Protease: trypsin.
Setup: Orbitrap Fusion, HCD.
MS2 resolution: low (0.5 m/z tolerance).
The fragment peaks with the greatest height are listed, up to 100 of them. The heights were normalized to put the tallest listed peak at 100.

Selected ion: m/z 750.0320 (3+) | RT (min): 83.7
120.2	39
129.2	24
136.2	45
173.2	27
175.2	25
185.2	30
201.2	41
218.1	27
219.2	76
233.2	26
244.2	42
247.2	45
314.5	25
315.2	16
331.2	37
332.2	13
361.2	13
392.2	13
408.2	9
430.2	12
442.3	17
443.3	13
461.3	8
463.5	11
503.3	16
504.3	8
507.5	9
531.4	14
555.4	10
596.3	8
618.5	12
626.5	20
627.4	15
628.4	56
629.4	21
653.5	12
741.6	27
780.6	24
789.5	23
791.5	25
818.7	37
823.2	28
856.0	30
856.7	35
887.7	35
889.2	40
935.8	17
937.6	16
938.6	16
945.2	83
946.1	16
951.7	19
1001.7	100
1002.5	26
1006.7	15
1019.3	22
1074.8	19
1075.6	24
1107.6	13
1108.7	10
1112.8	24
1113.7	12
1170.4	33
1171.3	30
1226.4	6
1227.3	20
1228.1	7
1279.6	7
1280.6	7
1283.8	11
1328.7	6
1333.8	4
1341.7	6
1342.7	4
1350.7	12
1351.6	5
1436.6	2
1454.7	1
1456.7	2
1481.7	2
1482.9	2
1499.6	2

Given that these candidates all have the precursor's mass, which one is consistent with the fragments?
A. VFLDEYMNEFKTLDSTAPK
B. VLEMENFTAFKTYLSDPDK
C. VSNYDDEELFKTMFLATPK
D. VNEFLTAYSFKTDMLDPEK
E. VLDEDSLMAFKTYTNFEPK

A, VFLDEYMNEFKTLDSTAPK.

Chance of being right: 99%
Ion assignments: 120.2 imm F; 129.2 y1-H2O; 136.2 imm Y; 219.2 a2; 244.2 y2; 247.2 b2; 315.2 y3; 503.3 y5; 618.5 y6; 741.6 y13^2; 823.2 y14^2; 887.7 y15^2; 945.2 y16^2; 1001.7 y17^2; 1107.6 y10; 1108.7 y10 iso1; 1333.8 y12-NH3; 1350.7 y12; 1351.6 y12 iso1; 1481.7 y13